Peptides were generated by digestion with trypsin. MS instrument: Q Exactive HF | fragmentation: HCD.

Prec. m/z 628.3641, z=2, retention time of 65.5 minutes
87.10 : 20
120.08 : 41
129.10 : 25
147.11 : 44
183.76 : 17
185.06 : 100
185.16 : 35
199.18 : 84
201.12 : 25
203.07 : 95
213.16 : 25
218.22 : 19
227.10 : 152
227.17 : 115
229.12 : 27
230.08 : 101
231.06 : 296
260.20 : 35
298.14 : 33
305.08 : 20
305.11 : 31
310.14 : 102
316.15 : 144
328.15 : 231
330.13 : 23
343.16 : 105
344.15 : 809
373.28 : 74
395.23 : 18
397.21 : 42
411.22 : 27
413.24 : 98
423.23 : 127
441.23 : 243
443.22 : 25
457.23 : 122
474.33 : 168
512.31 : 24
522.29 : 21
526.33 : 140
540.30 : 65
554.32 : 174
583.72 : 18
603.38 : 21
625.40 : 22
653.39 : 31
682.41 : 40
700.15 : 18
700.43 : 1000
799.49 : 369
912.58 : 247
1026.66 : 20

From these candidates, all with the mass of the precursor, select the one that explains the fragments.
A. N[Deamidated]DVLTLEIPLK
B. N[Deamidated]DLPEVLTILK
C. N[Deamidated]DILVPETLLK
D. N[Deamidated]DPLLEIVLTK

Option C, N[Deamidated]DILVPETLLK.

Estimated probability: 98%
Peak identities:
mz,ion
129.10,y1-H2O
147.11,y1
185.16,internal LV-CO
199.18,internal IL-CO
201.12,internal DI-CO
203.07,a2
213.16,internal LV
227.10,internal PE
227.17,internal IL
229.12,internal DI
231.06,b2
260.20,y2
310.14,internal PET-H2O
316.15,a3
328.15,internal PET
344.15,b3
373.28,y3
441.23,internal PETL
457.23,b4
474.33,y4
554.32,internal PETLL
603.38,y5
682.41,y6-H2O
700.43,y6
799.49,y7
912.58,y8